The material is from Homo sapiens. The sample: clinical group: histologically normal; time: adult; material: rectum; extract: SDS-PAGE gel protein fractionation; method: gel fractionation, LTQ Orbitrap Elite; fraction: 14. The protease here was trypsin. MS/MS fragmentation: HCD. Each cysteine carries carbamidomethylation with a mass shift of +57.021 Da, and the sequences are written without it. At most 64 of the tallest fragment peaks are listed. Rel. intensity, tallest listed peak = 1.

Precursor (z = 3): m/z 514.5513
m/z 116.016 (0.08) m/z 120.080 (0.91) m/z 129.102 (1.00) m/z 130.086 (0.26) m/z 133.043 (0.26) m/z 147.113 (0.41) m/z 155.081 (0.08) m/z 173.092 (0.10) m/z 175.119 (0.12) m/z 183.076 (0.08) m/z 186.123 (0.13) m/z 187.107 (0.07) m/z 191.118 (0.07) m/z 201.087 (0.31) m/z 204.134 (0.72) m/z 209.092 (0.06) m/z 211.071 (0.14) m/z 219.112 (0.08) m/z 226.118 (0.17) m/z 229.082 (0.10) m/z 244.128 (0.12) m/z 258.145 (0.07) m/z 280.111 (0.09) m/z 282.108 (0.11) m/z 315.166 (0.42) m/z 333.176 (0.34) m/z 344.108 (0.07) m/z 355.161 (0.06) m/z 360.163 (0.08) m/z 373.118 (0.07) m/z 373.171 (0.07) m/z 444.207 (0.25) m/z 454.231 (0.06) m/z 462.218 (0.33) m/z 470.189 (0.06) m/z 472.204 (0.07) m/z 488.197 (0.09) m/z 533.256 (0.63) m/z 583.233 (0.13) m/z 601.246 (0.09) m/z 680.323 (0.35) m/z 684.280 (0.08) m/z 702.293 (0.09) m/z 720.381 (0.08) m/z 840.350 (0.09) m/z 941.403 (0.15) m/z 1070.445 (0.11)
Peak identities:
y1 +K 147.113
y2 +G 204.134
y3 +E 333.176
y4 +E 462.218
y5 +A 533.256
y6 +F 680.323
y7 +C 840.350
y8 +T 941.403
y9 +E 1070.445
b2 +(+42.01)-AD 229.082
b3 +D 344.108
b4 +K 472.204
b5 +E 601.246
b6 +T 702.293
y1-H2O 129.102
y1-NH3 130.086
y2-H2O 186.123
y2-NH3 187.107
y3-H2O 315.166
y4-H2O 444.207
b2-H2O 211.071
b5-H2O 583.233
b6-H2O 684.280
a2 201.087
int. FA-CO 191.118
int. FA 219.112
int. DK 244.128
int. KE 258.145
int. DKE-H2O 355.161
int. DKE 373.171
int. DDKE 488.197
F immonium 120.080
C(cam) immonium 133.043
Peptide call: (+42.01)-ADDKETCFAEEGK
Reliability: 0.99
Modifications: acetylation on the N-terminus
Molecular formula: C63H96N16O27S
Monoisotopic mass: 1540.6352 Da
Protein's organism: Homo sapiens
Order not shown by the fragments: A1-D2